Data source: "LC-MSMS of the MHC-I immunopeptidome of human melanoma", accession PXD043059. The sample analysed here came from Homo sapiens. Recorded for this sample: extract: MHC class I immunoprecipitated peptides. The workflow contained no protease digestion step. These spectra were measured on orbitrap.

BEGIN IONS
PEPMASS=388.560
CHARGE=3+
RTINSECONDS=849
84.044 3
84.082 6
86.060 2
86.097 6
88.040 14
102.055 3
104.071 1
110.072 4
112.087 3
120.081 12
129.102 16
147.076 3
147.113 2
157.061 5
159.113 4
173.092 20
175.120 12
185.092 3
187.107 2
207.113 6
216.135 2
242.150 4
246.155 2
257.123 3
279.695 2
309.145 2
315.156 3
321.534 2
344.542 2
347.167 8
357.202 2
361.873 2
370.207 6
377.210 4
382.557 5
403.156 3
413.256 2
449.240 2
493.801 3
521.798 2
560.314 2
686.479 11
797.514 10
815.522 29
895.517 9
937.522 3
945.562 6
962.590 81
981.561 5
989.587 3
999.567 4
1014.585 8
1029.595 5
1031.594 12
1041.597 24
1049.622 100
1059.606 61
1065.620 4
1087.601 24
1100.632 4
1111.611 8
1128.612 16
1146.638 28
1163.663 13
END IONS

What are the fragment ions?
175.120 [y1] | 279.695 [y4++] | 686.479 [y5] | 815.522 [y6] | 962.590 [y7] | 321.534 [y7+++] | 1049.622 [y8] | 797.514 [y6-H2O] | 945.562 [y7-NH3] | 382.557 [p-H2O+++] | 1163.663 [p] | 84.044 [immonium E-H2O] | 84.082 [immonium K-NH3] | 102.055 [immonium E] | 112.087 [immonium R-NH3] | 120.081 [immonium F]

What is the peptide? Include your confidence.
1) NSFEKVKRR - 99%